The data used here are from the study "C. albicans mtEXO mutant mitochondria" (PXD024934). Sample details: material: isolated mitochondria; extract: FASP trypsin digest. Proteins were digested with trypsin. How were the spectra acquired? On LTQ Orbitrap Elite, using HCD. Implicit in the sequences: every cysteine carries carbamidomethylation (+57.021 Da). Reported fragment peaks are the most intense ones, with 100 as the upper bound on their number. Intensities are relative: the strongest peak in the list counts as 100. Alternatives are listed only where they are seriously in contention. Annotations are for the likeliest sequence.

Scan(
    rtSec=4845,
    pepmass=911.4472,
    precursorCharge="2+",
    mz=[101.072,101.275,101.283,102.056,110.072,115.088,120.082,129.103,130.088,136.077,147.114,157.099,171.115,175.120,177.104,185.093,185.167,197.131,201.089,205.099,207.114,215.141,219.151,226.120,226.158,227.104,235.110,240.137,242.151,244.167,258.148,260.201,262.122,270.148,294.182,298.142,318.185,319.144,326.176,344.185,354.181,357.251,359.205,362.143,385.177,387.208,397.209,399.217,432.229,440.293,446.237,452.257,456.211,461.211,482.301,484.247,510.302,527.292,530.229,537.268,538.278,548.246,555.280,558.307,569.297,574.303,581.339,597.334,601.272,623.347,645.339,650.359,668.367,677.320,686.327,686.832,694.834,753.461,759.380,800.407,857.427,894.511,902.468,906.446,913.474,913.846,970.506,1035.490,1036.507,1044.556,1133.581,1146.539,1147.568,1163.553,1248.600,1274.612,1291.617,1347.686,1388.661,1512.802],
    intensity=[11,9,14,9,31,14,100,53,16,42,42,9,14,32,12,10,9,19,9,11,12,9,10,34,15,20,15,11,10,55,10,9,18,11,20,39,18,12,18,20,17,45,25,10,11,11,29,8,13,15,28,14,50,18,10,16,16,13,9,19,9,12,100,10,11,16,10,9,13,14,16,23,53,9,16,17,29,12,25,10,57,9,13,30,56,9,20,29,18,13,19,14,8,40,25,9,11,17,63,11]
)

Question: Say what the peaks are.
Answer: imm E 102.06, imm H 110.07, imm Y 136.08, y1 175.12, b2-18 197.13, b2 215.14, b3-18 326.18, b3 344.19, y3 399.22, b5 574.30, y8 800.41, y9 857.43, y10 970.51, y11 1133.58, y12 1248.60, y13 1347.69

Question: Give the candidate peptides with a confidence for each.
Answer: ITEMVDYIGATAASHSR
Assignment confidence: 99%
Probable second peptide in the scan: IGFNPQQEFNAQSPSR, charge 2, m/z 910.45; its peaks: b2 171.12, b3 318.19, y3 359.21, b4 432.23, y4 446.24, y6 645.34, y7 759.38, y8 906.45, y9 1035.49, y10 1163.55, y11 1291.62, y12 1388.66